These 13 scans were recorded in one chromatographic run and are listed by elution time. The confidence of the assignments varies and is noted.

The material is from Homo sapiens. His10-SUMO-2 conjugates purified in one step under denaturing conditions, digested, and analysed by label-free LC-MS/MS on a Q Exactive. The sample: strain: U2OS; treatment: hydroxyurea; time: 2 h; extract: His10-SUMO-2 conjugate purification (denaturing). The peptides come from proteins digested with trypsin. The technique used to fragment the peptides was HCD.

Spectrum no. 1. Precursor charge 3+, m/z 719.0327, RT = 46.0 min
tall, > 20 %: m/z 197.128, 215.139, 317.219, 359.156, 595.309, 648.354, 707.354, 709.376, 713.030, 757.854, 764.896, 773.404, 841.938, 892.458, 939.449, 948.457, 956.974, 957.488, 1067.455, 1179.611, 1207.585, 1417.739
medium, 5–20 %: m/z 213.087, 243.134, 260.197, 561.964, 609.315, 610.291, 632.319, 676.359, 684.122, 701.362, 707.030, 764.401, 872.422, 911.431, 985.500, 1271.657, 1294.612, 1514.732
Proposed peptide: EIETHQGQEMLVRGTEGIK
Confidence: very likely, 90%
Calculated monoisotopic mass: 2154.0739 Da; Cleavages seen: 7 of 18; Precursor neutral mass: 2154.076 Da
Fragment ions: 260.197 [y2], 317.219 [y3], 1417.739 [y13], 709.376 [y13 2+], 773.404 [y14 2+], 841.938 [y15 2+], 892.458 [y16 2+], 595.309 [y16 3+], 956.974 [y17 2+], 243.134 [b2], 610.291 [b5], 948.457 [b17 2+], 764.401 [y14-H2O 2+], 764.896 [y14-NH3 2+], 911.431 [b16-NH3 2+], 939.449 [b17-H2O 2+], 215.139 [a2], 713.030 [parent-H2O 3+]

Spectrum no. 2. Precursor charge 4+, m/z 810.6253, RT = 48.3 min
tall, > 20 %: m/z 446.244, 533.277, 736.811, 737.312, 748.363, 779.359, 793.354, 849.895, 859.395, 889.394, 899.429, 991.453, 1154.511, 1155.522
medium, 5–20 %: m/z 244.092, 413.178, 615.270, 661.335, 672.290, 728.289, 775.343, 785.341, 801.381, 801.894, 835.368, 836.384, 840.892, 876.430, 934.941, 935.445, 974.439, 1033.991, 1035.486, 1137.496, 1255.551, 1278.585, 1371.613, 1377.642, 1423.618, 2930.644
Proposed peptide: SSTHPQHNPNENEILVADTYDQSQSPMAK as its M+1 isotope
Confidence: very likely, 90%
Calculated monoisotopic mass: 3237.4633 Da; Cleavages seen: 18 of 28; Precursor neutral mass: 3238.472 Da (M+1 peak)
Fragment ions: 446.244 [y4], 533.277 [y5], 661.335 [y6], 748.363 [y7], 876.430 [y8], 991.453 [y9], 1154.511 [y10], 1255.551 [y11], 413.178 [b4], 775.343 [b7], 889.394 [b8], 615.270 [b11 2+], 672.290 [b12 2+], 736.811 [b13 2+], 793.354 [b14 2+], 849.895 [b15 2+], 899.429 [b16 2+], 934.941 [b17 2+], 859.395 [y8-NH3], 974.439 [y9-NH3], 1137.496 [y10-NH3], 1423.618 [y13-H2O], 728.289 [b13-NH3 2+], 840.892 [b15-H2O 2+], 1033.991 [b19-H2O 2+], 244.092 [int(NE)], 737.312 [b13 2+ isotope], 935.445 [b17 2+ isotope], 1155.522 [y10 isotope]

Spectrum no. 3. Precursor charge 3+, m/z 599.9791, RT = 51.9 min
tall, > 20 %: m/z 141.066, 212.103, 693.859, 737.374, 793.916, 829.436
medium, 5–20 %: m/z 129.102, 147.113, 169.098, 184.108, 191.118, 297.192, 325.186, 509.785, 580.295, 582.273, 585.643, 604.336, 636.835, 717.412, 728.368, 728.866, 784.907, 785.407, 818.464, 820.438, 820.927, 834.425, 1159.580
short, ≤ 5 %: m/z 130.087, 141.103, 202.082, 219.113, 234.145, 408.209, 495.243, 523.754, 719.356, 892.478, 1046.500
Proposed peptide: [+43.0058]-PAISNILNRGHSSSSSK
Confidence: near certain, 99%
Calculated monoisotopic mass: 1796.9129 Da; Cleavages seen: 12 of 16; Precursor neutral mass: 1796.915 Da
Fragment ions: 147.113 [y1], 234.145 [y2], 408.209 [y4], 495.243 [y5], 582.273 [y6], 1046.500 [y10], 523.754 [y10 2+], 1159.580 [y11], 580.295 [y11 2+], 636.835 [y12 2+], 693.859 [y13 2+], 737.374 [y14 2+], 793.916 [y15 2+], 829.436 [y16 2+], 141.066 [b1], 212.103 [b2], 325.186 [b3], 129.102 [y1-H2O], 130.087 [y1-NH3], 728.368 [y14-H2O 2+], 728.866 [y14-NH3 2+], 784.907 [y15-H2O 2+], 785.407 [y15-NH3 2+], 820.927 [y16-NH3 2+], 184.108 [a2], 297.192 [a3], 202.082 [int(SN)]

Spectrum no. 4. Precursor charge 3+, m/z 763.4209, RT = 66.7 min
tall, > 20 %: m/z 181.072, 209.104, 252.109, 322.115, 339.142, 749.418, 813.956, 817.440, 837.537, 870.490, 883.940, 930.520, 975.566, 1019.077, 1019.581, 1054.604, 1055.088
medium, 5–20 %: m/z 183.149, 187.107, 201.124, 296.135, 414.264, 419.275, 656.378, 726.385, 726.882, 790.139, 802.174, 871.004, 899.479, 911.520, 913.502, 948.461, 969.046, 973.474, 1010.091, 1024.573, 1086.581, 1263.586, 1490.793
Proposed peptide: [+43.0058]-HASPILPITEFSDIPRRAPK
Confidence: very likely, 90%
Calculated monoisotopic mass: 2287.2437 Da; Cleavages seen: 6 of 19; Precursor neutral mass: 2287.241 Da
Fragment ions: 837.537 [y7], 419.275 [y7 2+], 813.956 [y14 2+], 870.490 [y15 2+], 975.566 [y17 2+], 1019.077 [y18 2+], 1054.604 [y19 2+], 181.072 [b1], 252.109 [b2], 339.142 [b3], 1019.581 [y18 2+ isotope]

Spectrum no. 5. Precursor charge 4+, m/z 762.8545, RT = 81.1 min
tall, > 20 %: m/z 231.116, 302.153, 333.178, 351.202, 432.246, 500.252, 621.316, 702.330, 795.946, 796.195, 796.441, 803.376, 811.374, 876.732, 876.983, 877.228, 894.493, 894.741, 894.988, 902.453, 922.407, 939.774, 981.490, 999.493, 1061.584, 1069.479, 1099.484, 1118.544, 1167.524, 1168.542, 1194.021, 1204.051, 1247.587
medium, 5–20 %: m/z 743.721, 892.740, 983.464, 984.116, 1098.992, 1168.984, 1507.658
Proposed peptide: VMAAAQAAHADDFIQEMEHGIYTDVGEK as its M+1 isotope
Confidence: very likely, 90%
Calculated monoisotopic mass: 3046.3801 Da; Cleavages seen: 11 of 27; Precursor neutral mass: 3047.389 Da (M+1 peak)
Fragment ions: 333.178 [y3], 432.246 [y4], 811.374 [y7], 981.490 [y9], 1118.544 [y10], 1247.587 [y11], 1507.658 [y13], 1098.992 [y19 2+], 1167.524 [y20 2+], 939.774 [y26 3+], 231.116 [b2], 302.153 [b3], 1194.021 [y21-H2O 2+]

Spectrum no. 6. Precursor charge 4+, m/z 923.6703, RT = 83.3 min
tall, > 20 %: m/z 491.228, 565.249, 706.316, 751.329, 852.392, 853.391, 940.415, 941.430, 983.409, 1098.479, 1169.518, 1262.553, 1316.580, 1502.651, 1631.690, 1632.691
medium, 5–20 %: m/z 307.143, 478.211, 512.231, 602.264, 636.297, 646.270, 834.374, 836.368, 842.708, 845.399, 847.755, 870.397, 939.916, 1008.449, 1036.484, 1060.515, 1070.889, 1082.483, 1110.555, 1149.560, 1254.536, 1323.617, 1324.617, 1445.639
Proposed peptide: SSSLNFSFPSLPTMGQMPGHSSDTSGLSFSQPSC[+57.0215]K as its M+1 isotope
Confidence: very likely, 90%
Calculated monoisotopic mass: 3689.6436 Da; Cleavages seen: 9 of 34; Precursor neutral mass: 3690.652 Da (M+1 peak)
Fragment ions: 307.143 [y2], 491.228 [y4], 706.316 [y6], 853.391 [y7], 940.415 [y8], 939.916 [y18 2+], 1262.553 [y24 2+], 636.297 [b6], 870.397 [b8], 602.264 [y5-NH3], 836.368 [y7-NH3], 852.392 [b8-H2O], 1149.560 [b11-H2O], 646.270 [int(PTMGQM)]

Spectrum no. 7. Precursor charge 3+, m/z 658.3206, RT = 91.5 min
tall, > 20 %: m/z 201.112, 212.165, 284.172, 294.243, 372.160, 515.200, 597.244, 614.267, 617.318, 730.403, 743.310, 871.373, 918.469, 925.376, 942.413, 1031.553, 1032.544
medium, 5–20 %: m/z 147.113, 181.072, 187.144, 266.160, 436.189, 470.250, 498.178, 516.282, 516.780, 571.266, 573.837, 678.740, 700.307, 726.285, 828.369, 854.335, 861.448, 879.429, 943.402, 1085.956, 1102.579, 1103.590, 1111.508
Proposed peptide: [+43.0058]-HGYNVEQALGMLFWHK
Confidence: near certain, 99%
Calculated monoisotopic mass: 1971.9414 Da; Cleavages seen: 13 of 15; Precursor neutral mass: 1971.940 Da
Fragment ions: 147.113 [y1], 284.172 [y2], 470.250 [y3], 617.318 [y4], 730.403 [y5], 861.448 [y6], 918.469 [y7], 1031.553 [y8], 516.282 [y8 2+], 1102.579 [y9], 181.072 [b1], 515.200 [b4], 614.267 [b5], 743.310 [b6], 372.160 [b6 2+], 871.373 [b7], 436.189 [b7 2+], 942.413 [b8], 266.160 [y2-H2O], 498.178 [b4-NH3], 597.244 [b5-NH3], 726.285 [b6-NH3], 854.335 [b7-NH3], 925.376 [b8-NH3], 516.780 [y8 2+ isotope], 1103.590 [y9 isotope]

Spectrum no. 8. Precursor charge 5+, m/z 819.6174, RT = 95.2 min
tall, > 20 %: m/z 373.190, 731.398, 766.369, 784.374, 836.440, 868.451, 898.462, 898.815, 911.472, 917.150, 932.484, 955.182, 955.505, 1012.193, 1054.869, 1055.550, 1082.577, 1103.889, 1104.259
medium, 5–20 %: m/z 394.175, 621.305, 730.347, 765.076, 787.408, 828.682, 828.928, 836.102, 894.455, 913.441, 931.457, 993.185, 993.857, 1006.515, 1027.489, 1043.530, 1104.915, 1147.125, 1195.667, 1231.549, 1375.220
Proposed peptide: C[+57.0215]VLFTYFQGDIGSVVDEHFSRALGQAITLHPESAISK as its M+1 isotope
Confidence: very likely, 90%
Calculated monoisotopic mass: 4092.0415 Da; Cleavages seen: 14 of 36; Precursor neutral mass: 4093.051 Da (M+1 peak)
Fragment ions: 731.398 [y7], 868.451 [y8], 1082.577 [y10], 1195.667 [y11], 836.102 [y23 3+], 1375.220 [y26 2+], 917.150 [y26 3+], 993.185 [y28 3+], 1012.193 [y29 3+], 1054.869 [y30 3+], 1103.889 [y31 3+], 787.408 [y36 5+], 373.190 [b3], 621.305 [b5], 784.374 [b6], 1231.549 [b10], 766.369 [b6-H2O], 913.441 [b7-H2O], 836.440 [y23 3+ isotope]

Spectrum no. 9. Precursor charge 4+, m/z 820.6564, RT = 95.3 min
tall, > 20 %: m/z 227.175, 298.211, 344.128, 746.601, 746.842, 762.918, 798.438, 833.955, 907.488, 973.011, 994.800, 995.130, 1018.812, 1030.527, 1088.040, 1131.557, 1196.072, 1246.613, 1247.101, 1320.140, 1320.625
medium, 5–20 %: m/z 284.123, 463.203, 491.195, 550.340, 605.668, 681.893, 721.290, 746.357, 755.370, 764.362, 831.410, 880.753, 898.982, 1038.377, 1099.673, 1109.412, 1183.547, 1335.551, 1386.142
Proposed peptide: LLAPDMFTESDDMFAAYFDSARLRAAGIGK
Confidence: very likely, 90%
Calculated monoisotopic mass: 3278.5740 Da; Cleavages seen: 14 of 29; Precursor neutral mass: 3278.596 Da
Fragment ions: 1099.673 [y11], 550.340 [y11 2+], 762.918 [y14 2+], 798.438 [y15 2+], 833.955 [y16 2+], 907.488 [y17 2+], 973.011 [y18 2+], 1030.527 [y19 2+], 1088.040 [y20 2+], 1131.557 [y21 2+], 1196.072 [y22 2+], 1246.613 [y23 2+], 831.410 [y23 3+], 1320.140 [y24 2+], 994.800 [y27 3+], 227.175 [b2], 298.211 [b3], 898.982 [y17-NH3 2+], 284.123 [int(APD)], 344.128 [int(PDM)], 491.195 [int(PDMF)], 721.290 [int(PDMFTE)], 995.130 [y27 3+ isotope]

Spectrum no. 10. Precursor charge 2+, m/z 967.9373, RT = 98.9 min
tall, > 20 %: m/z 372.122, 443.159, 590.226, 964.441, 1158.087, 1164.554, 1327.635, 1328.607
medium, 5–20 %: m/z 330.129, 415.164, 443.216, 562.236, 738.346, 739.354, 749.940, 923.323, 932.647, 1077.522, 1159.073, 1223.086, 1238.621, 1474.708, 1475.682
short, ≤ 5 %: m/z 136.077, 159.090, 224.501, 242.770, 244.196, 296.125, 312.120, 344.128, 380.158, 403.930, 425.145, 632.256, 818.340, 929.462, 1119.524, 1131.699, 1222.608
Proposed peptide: QEMAFYSLPEFEEWK as its M+1 isotope
Confidence: toss-up, 55%
Other candidates: Q[+0.9840]EMAFYSLPEFEEWK [long shot, 35%]
A deamidated peptide is hard to tell from a heavier isotope of the unmodified one.
Precursor neutral mass: 1933.860 Da (M+1 peak)
Fragment ions for the leading candidate: 738.346 [y5], 964.441 [y7], 1077.522 [y8], 1164.554 [y9], 1327.635 [y10], 1474.708 [y11], 372.122 [b3-NH3], 443.159 [b4-NH3], 590.226 [b5-NH3], 632.256 [int(PEFEE)], 818.340 [int(PEFEEW)], 136.077 [imm(Y)], 159.090 [imm(W)], 739.354 [y5 isotope]

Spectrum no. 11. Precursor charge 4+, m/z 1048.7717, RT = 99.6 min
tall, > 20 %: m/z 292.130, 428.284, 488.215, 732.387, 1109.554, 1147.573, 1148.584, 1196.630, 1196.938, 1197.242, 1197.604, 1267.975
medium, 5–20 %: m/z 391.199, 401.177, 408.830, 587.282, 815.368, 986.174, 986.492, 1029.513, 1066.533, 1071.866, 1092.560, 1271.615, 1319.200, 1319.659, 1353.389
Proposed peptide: GYAVNVFDIQQGFDN[+0.9840]PQVRFFLGDLC[+57.0215]SRQDLYPALK
Confidence: long shot, 20%
Other candidates: GYAVNVFDIQ[+0.9840]QGFDNPQVRFFLGDLC[+57.0215]SRQDLYPALK [long shot, 15%]; GYAVNVFDIQQ[+0.9840]GFDNPQVRFFLGDLC[+57.0215]SRQDLYPALK [long shot, 15%]; GYAVN[+0.9840]VFDIQQGFDNPQVRFFLGDLC[+57.0215]SRQDLYPALK [long shot, 15%]
The doubt is over which residue is modified.
Precursor neutral mass: 4191.058 Da
Fragment ions for the leading candidate: 428.284 [y4], 732.387 [y12 2+], 1319.659 [y22 2+], 986.492 [y25 3+], 1071.866 [y27 3+], 1109.554 [y28 3+], 1196.938 [y30 3+], 1267.975 [y32 3+], 292.130 [b3], 391.199 [b4], 488.215 [b5-NH3], 587.282 [b6-NH3], 1066.533 [b19-H2O 2+]

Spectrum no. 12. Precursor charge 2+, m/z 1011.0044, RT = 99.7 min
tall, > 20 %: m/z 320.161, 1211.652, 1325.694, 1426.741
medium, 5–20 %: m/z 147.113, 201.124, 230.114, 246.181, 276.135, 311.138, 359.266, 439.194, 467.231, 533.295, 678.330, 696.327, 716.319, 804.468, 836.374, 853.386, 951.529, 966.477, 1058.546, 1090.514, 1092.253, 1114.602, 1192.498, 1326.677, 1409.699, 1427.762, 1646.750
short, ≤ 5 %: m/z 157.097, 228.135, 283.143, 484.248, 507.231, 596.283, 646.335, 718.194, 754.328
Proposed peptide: [+43.0058]-LYFQTNPYFTNMVIVK
Confidence: very likely, 90%
Calculated monoisotopic mass: 2020.0128 Da; Cleavages seen: 12 of 15; Precursor neutral mass: 2019.994 Da
Fragment ions: 147.113 [y1], 246.181 [y2], 359.266 [y3], 804.468 [y7], 951.529 [y8], 1114.602 [y9], 1211.652 [y10], 1325.694 [y11], 1426.741 [y12], 157.097 [b1], 320.161 [b2], 467.231 [b3], 678.330 [b5-H2O], 230.114 [int(QT)], 276.135 [int(FQ)], 283.143 [int(YF-CO)], 311.138 [int(YF)], 754.328 [int(PYFTNM)]

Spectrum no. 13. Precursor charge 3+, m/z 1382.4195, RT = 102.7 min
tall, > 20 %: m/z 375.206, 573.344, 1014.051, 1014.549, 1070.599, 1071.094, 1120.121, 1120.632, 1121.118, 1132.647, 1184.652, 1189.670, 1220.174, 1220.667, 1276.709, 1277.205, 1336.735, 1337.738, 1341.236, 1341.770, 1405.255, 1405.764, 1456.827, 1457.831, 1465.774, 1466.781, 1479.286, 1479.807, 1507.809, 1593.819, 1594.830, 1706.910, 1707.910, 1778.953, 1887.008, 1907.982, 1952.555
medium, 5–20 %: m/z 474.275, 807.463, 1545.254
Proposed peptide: TPASPVVHIRGLIDGVVEADLVEALQEFGPISYVVVMPK
Confidence: very likely, 90%
Calculated monoisotopic mass: 4144.2282 Da; Cleavages seen: 14 of 38; Precursor neutral mass: 4144.237 Da
Fragment ions: 375.206 [y3], 474.275 [y4], 573.344 [y5], 1132.647 [y10], 1189.670 [y11], 1336.735 [y12], 1465.774 [y13], 1593.819 [y14], 1706.910 [y15], 1456.827 [b14], 1014.051 [b20 2+], 1070.599 [b21 2+], 1120.121 [b22 2+], 1184.652 [b23 2+], 1220.174 [b24 2+], 1276.709 [b25 2+], 1405.255 [b27 2+], 1014.549 [b20 2+ isotope], 1071.094 [b21 2+ isotope], 1120.632 [b22 2+ isotope], 1220.667 [b24 2+ isotope], 1277.205 [b25 2+ isotope], 1337.738 [y12 isotope], 1405.764 [b27 2+ isotope], 1457.831 [b14 isotope], 1466.781 [y13 isotope], 1594.830 [y14 isotope], 1707.910 [y15 isotope]